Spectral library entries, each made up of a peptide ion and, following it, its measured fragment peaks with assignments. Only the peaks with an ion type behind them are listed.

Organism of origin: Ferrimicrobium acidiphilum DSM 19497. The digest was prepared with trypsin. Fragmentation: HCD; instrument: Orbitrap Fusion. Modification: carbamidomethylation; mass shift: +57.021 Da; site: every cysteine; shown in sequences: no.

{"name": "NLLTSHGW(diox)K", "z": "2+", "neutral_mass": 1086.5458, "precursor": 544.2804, "data": [[200.1394, 100, "a2"], [860.4302, 72, "y7"], [747.3456, 50, "y6"], [228.1344, 42, "b2"], [842.4197, 23, "y7-H2O"], [341.2196, 16, "b3"], [729.3355, 14, "y6-H2O"], [646.2966, 13, "y5"], [147.1126, 10, "y1"], [422.2066, 8, "y3"], [383.1677, 8, "internal-TSHG"], [430.7187, 8, "y7++"], [559.2628, 7, "y4"], [941.4505, 7, "b8"], [110.0709, 6, "immonium H"], [130.0858, 5, "y1-NH3"], [129.1021, 5, "y1-H2O"], [723.3761, 4, "b7"], [211.1071, 4, "b2-NH3"], [421.7124, 4, "y7-H2O++"]]}
Estimated confidence: probable, 90%